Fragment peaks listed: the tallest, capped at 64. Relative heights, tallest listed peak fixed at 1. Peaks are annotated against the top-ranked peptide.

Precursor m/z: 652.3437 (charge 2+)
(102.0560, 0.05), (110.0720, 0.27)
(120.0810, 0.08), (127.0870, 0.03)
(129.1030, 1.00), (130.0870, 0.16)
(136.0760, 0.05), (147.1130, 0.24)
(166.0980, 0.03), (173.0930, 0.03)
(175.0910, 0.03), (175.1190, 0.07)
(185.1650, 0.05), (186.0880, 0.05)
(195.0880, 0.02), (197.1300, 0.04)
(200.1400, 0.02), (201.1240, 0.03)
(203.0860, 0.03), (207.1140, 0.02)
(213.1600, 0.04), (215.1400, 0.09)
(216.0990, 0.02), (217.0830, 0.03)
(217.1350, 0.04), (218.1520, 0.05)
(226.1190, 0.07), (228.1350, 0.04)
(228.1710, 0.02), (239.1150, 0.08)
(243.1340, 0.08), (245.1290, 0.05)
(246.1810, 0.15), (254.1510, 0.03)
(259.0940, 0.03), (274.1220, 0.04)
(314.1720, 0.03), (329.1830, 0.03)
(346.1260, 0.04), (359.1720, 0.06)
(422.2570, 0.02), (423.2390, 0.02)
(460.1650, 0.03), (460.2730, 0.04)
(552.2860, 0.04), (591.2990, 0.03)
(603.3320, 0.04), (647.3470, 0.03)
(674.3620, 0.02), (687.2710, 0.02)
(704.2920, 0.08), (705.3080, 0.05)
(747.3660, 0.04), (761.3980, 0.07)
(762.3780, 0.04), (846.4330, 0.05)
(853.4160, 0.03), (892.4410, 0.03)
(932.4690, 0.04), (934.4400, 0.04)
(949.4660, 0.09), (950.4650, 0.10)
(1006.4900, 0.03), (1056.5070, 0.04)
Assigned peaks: 175.1190 (y1+); 747.3660 (y7+); 846.4330 (y8+); 203.0860 (b2+); 274.1220 (b3+); 175.0910 (a2+); 102.0560 (imm E)
Peptide call: AMAAIVAETAEAR
Chance of being right: 0.65
Neutral mass: 1302.673 Da

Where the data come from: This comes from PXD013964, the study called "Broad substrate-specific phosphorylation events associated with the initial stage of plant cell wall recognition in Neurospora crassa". The sample was obtained from Neurospora crassa. Protease: trypsin. Acquisition instrument: Q Exactive.